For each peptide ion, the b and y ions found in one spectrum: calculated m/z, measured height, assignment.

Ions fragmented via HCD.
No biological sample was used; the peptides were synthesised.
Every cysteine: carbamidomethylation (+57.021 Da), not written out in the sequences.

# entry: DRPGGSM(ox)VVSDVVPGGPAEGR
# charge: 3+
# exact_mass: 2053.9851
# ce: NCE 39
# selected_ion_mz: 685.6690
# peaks
mz = 175.119, rel_int = 0.05, label = y_1
mz = 232.140, rel_int = 0.11, label = y_2
mz = 265.140, rel_int = 0.02, label = y_5++
mz = 272.135, rel_int = 0.05, label = b_2
mz = 359.153, rel_int = 0.07, label = b_7++
mz = 370.688, rel_int = 0.21, label = y_8++
mz = 408.687, rel_int = 0.11, label = b_8++
mz = 432.220, rel_int = 0.03, label = y_4
mz = 458.221, rel_int = 0.05, label = b_9++
mz = 529.273, rel_int = 0.09, label = y_5
mz = 570.263, rel_int = 0.03, label = b_6
mz = 586.294, rel_int = 0.13, label = y_6
mz = 643.316, rel_int = 0.32, label = y_7
mz = 717.298, rel_int = 0.18, label = b_7
mz = 740.369, rel_int = 1.00, label = y_8
mz = 816.367, rel_int = 0.24, label = b_8
mz = 839.437, rel_int = 0.11, label = y_9
mz = 915.435, rel_int = 0.04, label = b_9
mz = 1002.467, rel_int = 0.01, label = b_10
mz = 1117.494, rel_int = 0.28, label = b_11
mz = 1140.564, rel_int = 0.06, label = y_12
mz = 1216.563, rel_int = 0.07, label = b_12
mz = 1315.631, rel_int = 0.02, label = b_13
END

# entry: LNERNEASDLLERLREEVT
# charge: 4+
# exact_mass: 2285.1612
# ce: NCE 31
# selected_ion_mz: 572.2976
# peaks
mz = 120.066, rel_int = 0.03, label = y_1
mz = 228.134, rel_int = 0.04, label = b_2
mz = 378.685, rel_int = 0.05, label = b_6++
mz = 414.204, rel_int = 0.02, label = b_7++
mz = 451.756, rel_int = 0.01, label = y_7++
mz = 572.820, rel_int = 0.07, label = y_9++
mz = 627.321, rel_int = 0.02, label = b_5
mz = 629.362, rel_int = 0.16, label = y_10++
mz = 644.004, rel_int = 0.04, label = y_16+++
mz = 686.875, rel_int = 0.14, label = y_11++
mz = 687.019, rel_int = 0.40, label = y_17+++
mz = 690.019, rel_int = 0.02, label = b_17+++
mz = 723.042, rel_int = 0.03, label = b_18+++
mz = 725.033, rel_int = 1.00, label = y_18+++
mz = 730.391, rel_int = 0.51, label = y_12++
mz = 756.363, rel_int = 0.04, label = b_6
mz = 765.910, rel_int = 0.15, label = y_13++
mz = 827.401, rel_int = 0.01, label = b_7
mz = 830.431, rel_int = 0.01, label = y_14++
mz = 887.453, rel_int = 0.01, label = y_15++
END

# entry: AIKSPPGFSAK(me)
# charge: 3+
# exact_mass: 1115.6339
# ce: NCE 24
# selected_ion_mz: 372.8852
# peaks
mz = 161.128, rel_int = 0.11, label = y_1
mz = 185.128, rel_int = 0.11, label = b_2
mz = 232.166, rel_int = 0.09, label = y_2
mz = 233.637, rel_int = 0.09, label = y_4++
mz = 249.158, rel_int = 0.13, label = b_5++
mz = 297.684, rel_int = 0.04, label = b_6++
mz = 310.674, rel_int = 0.09, label = y_6++
mz = 313.223, rel_int = 0.06, label = b_3
mz = 319.198, rel_int = 0.45, label = y_3
mz = 326.195, rel_int = 0.03, label = b_7++
mz = 359.200, rel_int = 0.38, label = y_7++
mz = 400.255, rel_int = 0.20, label = b_4
mz = 402.716, rel_int = 0.04, label = y_8++
mz = 466.266, rel_int = 0.35, label = y_4
mz = 466.764, rel_int = 0.36, label = y_9++
mz = 497.308, rel_int = 0.30, label = b_5
mz = 523.287, rel_int = 1.00, label = y_5
mz = 620.340, rel_int = 0.51, label = y_6
mz = 651.382, rel_int = 0.16, label = b_7
mz = 717.393, rel_int = 0.21, label = y_7
mz = 804.425, rel_int = 0.22, label = y_8
END

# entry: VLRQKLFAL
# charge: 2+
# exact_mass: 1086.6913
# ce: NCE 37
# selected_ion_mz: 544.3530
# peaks
mz = 132.102, rel_int = 0.39, label = y_1
mz = 203.139, rel_int = 0.46, label = y_2
mz = 213.160, rel_int = 0.12, label = b_2
mz = 313.211, rel_int = 0.07, label = b_5++
mz = 350.207, rel_int = 0.04, label = y_3
mz = 369.261, rel_int = 0.37, label = b_3
mz = 369.753, rel_int = 0.53, label = b_6++
mz = 443.287, rel_int = 0.28, label = b_7++
mz = 478.806, rel_int = 0.09, label = b_8++
mz = 494.819, rel_int = 0.03, label = y_8++
mz = 497.319, rel_int = 0.16, label = b_4
mz = 625.414, rel_int = 1.00, label = b_5
mz = 738.498, rel_int = 0.65, label = b_6
mz = 875.546, rel_int = 0.12, label = y_7
mz = 885.567, rel_int = 0.24, label = b_7
mz = 956.604, rel_int = 0.08, label = b_8
mz = 988.630, rel_int = 0.07, label = y_8
END

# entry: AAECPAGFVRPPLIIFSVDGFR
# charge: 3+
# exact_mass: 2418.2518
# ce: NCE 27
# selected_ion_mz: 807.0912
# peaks
mz = 143.081, rel_int = 0.08, label = b_2
mz = 272.124, rel_int = 0.11, label = b_3
mz = 379.209, rel_int = 0.06, label = y_3
mz = 432.155, rel_int = 0.11, label = b_4
mz = 494.236, rel_int = 0.01, label = y_4
mz = 593.304, rel_int = 0.02, label = y_5
mz = 600.245, rel_int = 0.01, label = b_6
mz = 680.336, rel_int = 0.04, label = y_6
mz = 680.885, rel_int = 0.02, label = y_12++
mz = 740.392, rel_int = 0.02, label = b_14++
mz = 758.935, rel_int = 0.05, label = y_13++
mz = 808.470, rel_int = 0.05, label = y_14++
mz = 827.405, rel_int = 0.06, label = y_7
mz = 882.004, rel_int = 0.03, label = y_15++
mz = 910.515, rel_int = 0.14, label = y_16++
mz = 940.489, rel_int = 0.04, label = y_8
mz = 946.033, rel_int = 0.09, label = y_17++
mz = 994.559, rel_int = 1.00, label = y_18++
mz = 1053.573, rel_int = 0.01, label = y_9
mz = 1059.504, rel_int = 0.01, label = b_10
mz = 1074.575, rel_int = 0.10, label = y_19++
mz = 1139.096, rel_int = 0.04, label = y_20++
mz = 1360.762, rel_int = 0.01, label = y_12
END

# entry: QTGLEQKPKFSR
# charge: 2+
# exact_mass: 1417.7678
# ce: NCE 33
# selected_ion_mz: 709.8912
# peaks
mz = 175.119, rel_int = 0.11, label = y_1
mz = 230.114, rel_int = 0.13, label = b_2
mz = 262.151, rel_int = 0.09, label = y_2
mz = 287.135, rel_int = 0.06, label = b_3
mz = 381.735, rel_int = 0.01, label = y_6++
mz = 400.219, rel_int = 0.04, label = b_4
mz = 409.219, rel_int = 0.10, label = y_3
mz = 445.764, rel_int = 0.04, label = y_7++
mz = 510.285, rel_int = 0.05, label = y_8++
mz = 529.262, rel_int = 0.06, label = b_5
mz = 537.314, rel_int = 0.05, label = y_4
mz = 566.827, rel_int = 0.03, label = y_9++
mz = 595.338, rel_int = 0.21, label = y_10++
mz = 634.367, rel_int = 1.00, label = y_5
mz = 645.862, rel_int = 0.18, label = y_11++
mz = 657.320, rel_int = 0.02, label = b_6
mz = 762.462, rel_int = 0.30, label = y_6
mz = 890.521, rel_int = 0.30, label = y_7
mz = 1019.563, rel_int = 0.27, label = y_8
mz = 1132.647, rel_int = 0.05, label = y_9
mz = 1189.669, rel_int = 0.23, label = y_10
mz = 1290.716, rel_int = 0.02, label = y_11
END

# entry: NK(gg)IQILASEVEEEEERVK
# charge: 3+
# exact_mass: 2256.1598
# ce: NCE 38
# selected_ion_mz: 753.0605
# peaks
mz = 147.113, rel_int = 0.13, label = y_1
mz = 246.181, rel_int = 0.06, label = y_2
mz = 299.669, rel_int = 0.02, label = b_4++
mz = 357.188, rel_int = 0.54, label = b_2
mz = 402.282, rel_int = 0.23, label = y_3
mz = 412.753, rel_int = 0.04, label = b_6++
mz = 448.272, rel_int = 0.03, label = b_7++
mz = 459.730, rel_int = 0.05, label = y_7++
mz = 470.272, rel_int = 0.31, label = b_3
mz = 524.251, rel_int = 0.04, label = y_8++
mz = 531.325, rel_int = 0.37, label = y_4
mz = 573.786, rel_int = 0.08, label = y_9++
mz = 598.331, rel_int = 0.17, label = b_4
mz = 638.307, rel_int = 0.03, label = y_10++
mz = 660.367, rel_int = 0.34, label = y_5
mz = 681.823, rel_int = 0.11, label = y_11++
mz = 711.415, rel_int = 0.37, label = b_5
mz = 717.341, rel_int = 0.12, label = y_12++
mz = 773.883, rel_int = 0.12, label = y_13++
mz = 789.410, rel_int = 0.47, label = y_6
mz = 824.499, rel_int = 0.11, label = b_6
mz = 830.425, rel_int = 0.07, label = y_14++
mz = 894.455, rel_int = 0.04, label = y_15++
mz = 895.536, rel_int = 0.06, label = b_7
mz = 918.453, rel_int = 0.65, label = y_7
mz = 982.568, rel_int = 0.03, label = b_8
mz = 1047.495, rel_int = 1.00, label = y_8
mz = 1111.611, rel_int = 0.04, label = b_9
mz = 1146.564, rel_int = 0.49, label = y_9
mz = 1275.606, rel_int = 0.19, label = y_10
mz = 1362.638, rel_int = 0.51, label = y_11
mz = 1433.675, rel_int = 0.47, label = y_12
mz = 1546.760, rel_int = 0.27, label = y_13
mz = 1659.844, rel_int = 0.09, label = y_14
END

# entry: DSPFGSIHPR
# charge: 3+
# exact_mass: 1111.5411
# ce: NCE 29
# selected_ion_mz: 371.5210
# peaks
mz = 175.119, rel_int = 0.16, label = y_1
mz = 203.066, rel_int = 0.20, label = b_2
mz = 205.119, rel_int = 0.17, label = y_3++
mz = 261.661, rel_int = 0.05, label = y_4++
mz = 272.172, rel_int = 0.82, label = y_2
mz = 305.177, rel_int = 0.10, label = y_5++
mz = 333.688, rel_int = 0.35, label = y_6++
mz = 407.222, rel_int = 0.36, label = y_7++
mz = 409.231, rel_int = 0.44, label = y_3
mz = 455.748, rel_int = 0.08, label = y_8++
mz = 522.315, rel_int = 0.12, label = y_4
mz = 609.347, rel_int = 0.22, label = y_5
mz = 666.368, rel_int = 1.00, label = y_6
mz = 813.437, rel_int = 0.58, label = y_7
END